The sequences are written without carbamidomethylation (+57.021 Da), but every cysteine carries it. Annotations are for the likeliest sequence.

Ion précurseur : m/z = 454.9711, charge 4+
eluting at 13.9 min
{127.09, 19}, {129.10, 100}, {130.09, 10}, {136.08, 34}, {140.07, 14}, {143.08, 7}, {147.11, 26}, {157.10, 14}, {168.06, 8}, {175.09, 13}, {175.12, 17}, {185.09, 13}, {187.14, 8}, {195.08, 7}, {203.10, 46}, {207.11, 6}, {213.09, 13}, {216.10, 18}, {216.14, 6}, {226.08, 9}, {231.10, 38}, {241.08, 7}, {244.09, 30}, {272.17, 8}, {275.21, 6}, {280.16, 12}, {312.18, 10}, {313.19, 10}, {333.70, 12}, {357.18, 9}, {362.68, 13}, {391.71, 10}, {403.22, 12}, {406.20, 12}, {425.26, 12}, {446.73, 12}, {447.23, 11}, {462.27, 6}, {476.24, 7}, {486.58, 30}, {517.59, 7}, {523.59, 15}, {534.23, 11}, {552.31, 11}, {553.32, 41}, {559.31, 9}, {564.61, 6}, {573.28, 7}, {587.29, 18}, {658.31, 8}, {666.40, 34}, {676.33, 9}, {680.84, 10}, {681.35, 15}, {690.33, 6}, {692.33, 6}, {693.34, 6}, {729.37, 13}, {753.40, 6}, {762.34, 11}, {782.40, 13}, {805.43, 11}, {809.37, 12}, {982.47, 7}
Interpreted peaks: 147.11 -> y1 +K | 275.21 -> y2 +K | 552.31 -> y4 +NY | 681.35 -> y5 +E | 782.40 -> y6 +T | 391.71 -> y6++ | 982.47 -> y8 +AE | 573.28 -> y9++ +Y | 680.84 -> y11++ +SK | 729.37 -> y12++ +P | 486.58 -> y12+++ | 231.10 -> b2 +TE | 129.10 -> y1-H2O | 130.09 -> y1-NH3 | 447.23 -> y7-H2O++ | 213.09 -> b2-H2O | 203.10 -> a2 | 313.19 -> PSK internal | 676.33 -> PSKYAE internal | 136.08 -> imm(Y)
Proposed sequence: TEEPSKYAETENYKK [99%]
Precursor mass error: +1.4 ppm
Bond coverage: 10 of 14
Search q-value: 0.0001
Protein match: RRM domain-containing protein (hrpr-1, Q9NLD1)
Location: 48-62
Species: Caenorhabditis elegans
Neutral mass: 1815.855 Da
Residues whose order the peaks leave open: T1-E2, S5-K6, A8-E9, N12-Y13

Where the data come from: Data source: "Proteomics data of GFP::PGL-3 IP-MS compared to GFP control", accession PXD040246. The biological material was derived from Caenorhabditis elegans. Sample details: material: embryos; treatment: heat stress (26 °C); extract: GFP-Trap immunoprecipitation. Cleaved with trypsin. Precursors were fragmented using HCD; instrument: Orbitrap Exploris 480.